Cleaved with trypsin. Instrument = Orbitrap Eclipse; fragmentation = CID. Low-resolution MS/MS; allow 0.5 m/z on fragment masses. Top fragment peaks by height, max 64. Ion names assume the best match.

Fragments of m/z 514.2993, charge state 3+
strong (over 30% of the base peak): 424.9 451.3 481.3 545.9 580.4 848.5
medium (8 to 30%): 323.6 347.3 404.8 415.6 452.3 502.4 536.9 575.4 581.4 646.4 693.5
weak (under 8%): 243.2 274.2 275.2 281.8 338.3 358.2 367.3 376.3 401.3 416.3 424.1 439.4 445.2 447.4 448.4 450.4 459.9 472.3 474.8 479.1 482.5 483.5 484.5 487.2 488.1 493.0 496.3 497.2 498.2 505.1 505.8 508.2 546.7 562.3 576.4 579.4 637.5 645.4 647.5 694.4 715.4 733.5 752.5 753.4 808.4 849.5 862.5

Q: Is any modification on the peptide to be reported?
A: Yes, it carries a TMTpro tag on the N-terminus and a TMTpro tag on K9.

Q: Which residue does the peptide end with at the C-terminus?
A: Residue: lysine (K).

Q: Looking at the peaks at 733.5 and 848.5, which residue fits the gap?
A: Subtraction gives 115.0, which matches the residue mass of aspartate (D) (115.0).

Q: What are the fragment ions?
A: 323.6 b4++; 347.3 y3++; 376.3 b1; 404.8 y4++; 415.6 b6-H2O++; 424.9 b6++; 447.4 b2; 448.4 y5++; 451.3 y1; 452.3 y1 13C; 481.3 b7++; 536.9 b8-H2O++; 545.9 b8++; 562.3 y2-H2O; 575.4 b3; 576.4 b3 13C; 580.4 y2; 581.4 y2 13C; 646.4 b4; 647.5 b4 13C; 693.5 y3; 694.4 y3 13C; 715.4 b5-H2O; 733.5 b5; 808.4 y4; 848.5 b6; 849.5 b6 13C

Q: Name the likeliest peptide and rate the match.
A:
1) (+304.21)-AAQASDLEK(+304.21) (confidence 0.99)

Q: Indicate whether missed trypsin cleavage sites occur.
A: Zero.

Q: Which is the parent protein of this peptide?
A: Transaldolase (TALDO1, P37837), residues 278 to 286.

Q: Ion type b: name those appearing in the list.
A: b1, b2, b3, b4, b5, b6, b7 and b8.